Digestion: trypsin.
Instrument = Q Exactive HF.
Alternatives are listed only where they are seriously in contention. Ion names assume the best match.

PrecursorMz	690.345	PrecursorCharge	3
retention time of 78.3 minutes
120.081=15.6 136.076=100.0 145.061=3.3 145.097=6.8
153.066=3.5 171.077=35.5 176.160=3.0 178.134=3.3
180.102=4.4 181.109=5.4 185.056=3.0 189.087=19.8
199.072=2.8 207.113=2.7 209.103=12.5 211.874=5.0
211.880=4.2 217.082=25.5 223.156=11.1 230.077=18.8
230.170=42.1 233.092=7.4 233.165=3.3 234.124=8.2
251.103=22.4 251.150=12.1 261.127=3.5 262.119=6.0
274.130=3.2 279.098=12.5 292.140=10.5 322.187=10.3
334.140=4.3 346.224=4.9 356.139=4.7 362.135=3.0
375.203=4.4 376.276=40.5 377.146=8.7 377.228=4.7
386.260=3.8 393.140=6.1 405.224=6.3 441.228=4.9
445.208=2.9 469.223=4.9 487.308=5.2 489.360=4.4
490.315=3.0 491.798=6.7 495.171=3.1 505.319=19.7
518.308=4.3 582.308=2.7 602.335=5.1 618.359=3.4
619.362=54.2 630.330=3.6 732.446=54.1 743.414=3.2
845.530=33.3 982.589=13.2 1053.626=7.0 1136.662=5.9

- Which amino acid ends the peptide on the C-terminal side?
  Lysine [K].

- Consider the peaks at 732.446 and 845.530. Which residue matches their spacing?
  Difference 113.084, in line with leucine or isoleucine (L/I) (residue mass 113.084).

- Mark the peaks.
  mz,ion
376.276,y1 +K[TMT6plex]
505.319,y2 +E
619.362,y3 +N
732.446,y4 +I
845.530,y5 +L
982.589,y6 +H
491.798,y6++
1053.626,y7 +A
217.082,b2 +TD
495.171,b4 +YD
487.308,y2-H2O
602.335,y3-NH3
518.308,y7-H2O++
1136.662,y8-CH4SO
199.072,b2-H2O
362.135,b3-H2O
189.087,a2
181.109,internal-AH-CO
209.103,internal-AH
223.156,internal-HL-CO
230.077,internal-DN
234.124,internal-NF-CO
251.103,internal-DY-CO
251.150,internal-HL
261.127,internal-LM[Oxidation]
262.119,internal-NF
279.098,internal-DY
322.187,internal-AHL
356.139,internal-M[Oxidation]AH
375.203,internal-NFL
377.146,internal-DNF
393.140,internal-YDN
469.223,internal-LM[Oxidation]AH
120.081,F immonium
136.076,Y immonium
230.170,intact tag

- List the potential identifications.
  TDYDNFLM[Oxidation]AHLINEK[TMT6plex]
Confidence: 0.99

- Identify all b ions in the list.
  b2 and b4.